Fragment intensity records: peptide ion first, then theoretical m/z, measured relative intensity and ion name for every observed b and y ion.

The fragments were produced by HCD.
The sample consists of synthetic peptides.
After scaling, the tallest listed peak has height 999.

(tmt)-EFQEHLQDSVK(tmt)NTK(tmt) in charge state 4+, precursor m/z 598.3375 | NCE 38
450.724 -- 999 [b5++]
689.409 -- 949 [y8++]
763.382 -- 829 [b4]
567.866 -- 559 [y6++]
745.951 -- 539 [y9++]
625.379 -- 519 [y7++]
634.340 -- 320 [b3]
507.266 -- 160 [b6++]
474.816 -- 150 [y4++]
506.281 -- 140 [b2]
591.366 -- 140 [y3]
628.809 -- 120 [b8++]
571.296 -- 110 [b7++]
359.213 -- 100 [b1]
376.276 -- 100 [y1]
543.323 -- 100 [y10+++]
900.441 -- 100 [b5]
524.350 -- 90 [y5++]
477.323 -- 70 [y2]
814.480 -- 50 [y10++]
672.325 -- 40 [b9++]
600.661 -- 30 [b11+++]
678.046 -- 30 [y13+++]
586.337 -- 20 [y11+++]
638.676 -- 20 [b12+++]
879.002 -- 20 [y11++]
948.624 -- 20 [y4]
1013.525 -- 20 [b6]

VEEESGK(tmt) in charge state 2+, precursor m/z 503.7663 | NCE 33
520.329 -- 999 [y3]
229.118 -- 749 [b2]
433.297 -- 639 [y2]
778.414 -- 639 [y5]
649.372 -- 490 [y4]
376.276 -- 230 [y1]
358.161 -- 200 [b3]
487.203 -- 30 [b4]
907.457 -- 30 [y6]

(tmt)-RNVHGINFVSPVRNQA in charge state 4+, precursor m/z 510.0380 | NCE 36
510.799 -- 999 [b7++]
584.333 -- 300 [b8++]
771.411 -- 210 [y7]
684.379 -- 170 [y6]
453.777 -- 90 [b6++]
397.235 -- 80 [b5++]
342.693 -- 60 [y6++]
340.868 -- 50 [b7+++]
587.326 -- 40 [y5]
368.724 -- 30 [b4++]
633.867 -- 30 [b9++]
451.924 -- 10 [b10+++]

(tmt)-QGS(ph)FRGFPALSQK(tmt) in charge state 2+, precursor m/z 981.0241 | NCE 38
376.276 -- 999 [y1]
872.540 -- 669 [y6]
591.366 -- 619 [y3]
358.229 -- 410 [b1]
504.334 -- 340 [y2]
690.404 -- 310 [y10++]
415.250 -- 230 [b2]
704.450 -- 220 [y4]
1076.630 -- 190 [y8]
1019.609 -- 90 [y7]
616.869 -- 80 [y9++]
775.488 -- 60 [y5]
1379.800 -- 50 [y10]
436.774 -- 30 [y6++]

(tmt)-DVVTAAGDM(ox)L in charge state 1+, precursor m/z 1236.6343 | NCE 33
543.334 -- 999 [b3]
715.419 -- 919 [b5]
644.382 -- 859 [b4]
444.266 -- 819 [b2]
786.456 -- 729 [b6]
958.504 -- 729 [b8]
345.197 -- 500 [b1]
843.477 -- 220 [b7]
522.223 -- 50 [y5]
1105.540 -- 50 [b9]
279.137 -- 40 [y2]
451.186 -- 20 [y4]
593.260 -- 20 [y6]
694.308 -- 20 [y7]
394.164 -- 10 [y3]

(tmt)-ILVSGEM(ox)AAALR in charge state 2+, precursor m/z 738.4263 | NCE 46
343.254 -- 999 [b1]
175.119 -- 899 [y1]
456.338 -- 799 [b2]
555.407 -- 460 [b3]
828.503 -- 430 [b6]
699.460 -- 270 [b5]
501.314 -- 260 [y5]
642.439 -- 260 [b4]
430.277 -- 140 [y4]
359.240 -- 110 [y3]
288.203 -- 90 [y2]
975.538 -- 20 [b7]

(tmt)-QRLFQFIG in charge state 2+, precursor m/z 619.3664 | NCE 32
525.308 -- 999 [b6++]
581.850 -- 639 [b7++]
451.774 -- 500 [b5++]
902.541 -- 220 [b5]
1049.609 -- 220 [b6]
189.123 -- 120 [y2]
387.745 -- 80 [b4++]
774.482 -- 70 [b4]
880.504 -- 50 [y7]
514.330 -- 40 [b2]
358.229 -- 30 [b1]
627.414 -- 30 [b3]
336.192 -- 20 [y3]

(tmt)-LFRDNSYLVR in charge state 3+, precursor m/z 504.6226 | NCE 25
669.374 -- 999 [b9++]
619.840 -- 749 [b8++]
175.119 -- 719 [y1]
381.229 -- 280 [b4++]
563.298 -- 220 [b7++]
387.271 -- 200 [y3]
550.335 -- 160 [y4]
751.410 -- 160 [y6]
637.367 -- 140 [y5]
323.716 -- 100 [b3++]
481.766 -- 100 [b6++]
1238.673 -- 80 [b8]
438.250 -- 70 [b5++]
866.437 -- 70 [y7]
274.187 -- 60 [y2]
343.254 -- 60 [b1]
585.307 -- 60 [y9++]
490.323 -- 50 [b2]

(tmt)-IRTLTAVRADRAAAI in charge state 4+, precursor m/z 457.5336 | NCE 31
557.820 -- 999 [y11++]
442.940 -- 766 [b10+++]
132.102 -- 575 [y1]
250.181 -- 506 [b2++]
380.919 -- 410 [b8+++]
507.296 -- 410 [y10++]
614.362 -- 274 [y12++]
203.139 -- 260 [y2]
664.886 -- 192 [y13++]
343.254 -- 150 [b1]
300.705 -- 110 [b3++]
687.378 -- 110 [y7]
407.771 -- 96 [b5++]
542.332 -- 96 [b13+++]
471.778 -- 68 [y9++]
616.341 -- 68 [y6]
404.598 -- 41 [b9+++]
495.627 -- 41 [y14+++]
372.216 -- 27 [y11+++]
494.974 -- 27 [b11+++]

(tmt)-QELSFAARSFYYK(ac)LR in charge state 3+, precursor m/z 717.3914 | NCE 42
175.119 -- 999 [y1]
120.081 -- 849 [immonium F]
687.387 -- 619 [b4]
487.271 -- 559 [b2]
1018.536 -- 509 [y7]
600.355 -- 350 [b3]
358.229 -- 340 [b1]
834.456 -- 320 [b5]
765.401 -- 290 [b11++]
931.504 -- 280 [y6]
784.435 -- 240 [y5]
621.372 -- 230 [y4]
905.493 -- 230 [b6]
566.819 -- 160 [b8++]
846.933 -- 160 [b12++]
288.203 -- 150 [y2]
458.309 -- 150 [y3]
832.451 -- 140 [y13++]
896.973 -- 110 [y14++]
976.530 -- 100 [b7]
775.909 -- 80 [y12++]
988.528 -- 80 [b14++]
931.986 -- 70 [b13++]
658.859 -- 60 [y10++]

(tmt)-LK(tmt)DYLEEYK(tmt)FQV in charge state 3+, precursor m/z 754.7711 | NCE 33
408.273 -- 999 [b3++]
675.389 -- 280 [b7++]
489.805 -- 260 [b4++]
610.868 -- 250 [b6++]
546.347 -- 230 [b5++]
935.550 -- 130 [b9++]
750.471 -- 120 [y4]
756.921 -- 110 [b8++]
1042.577 -- 110 [y6]
1171.620 -- 110 [y7]
1447.767 -- 110 [y9]
913.534 -- 100 [y5]
960.530 -- 90 [y11++]
1284.704 -- 60 [y8]
343.254 -- 50 [b1]
350.760 -- 50 [b2++]
1349.772 -- 50 [b7]
1009.084 -- 40 [b10++]
393.213 -- 20 [y3]
815.539 -- 20 [b3]
978.602 -- 20 [b4]
1091.687 -- 20 [b5]
246.145 -- 10 [y2]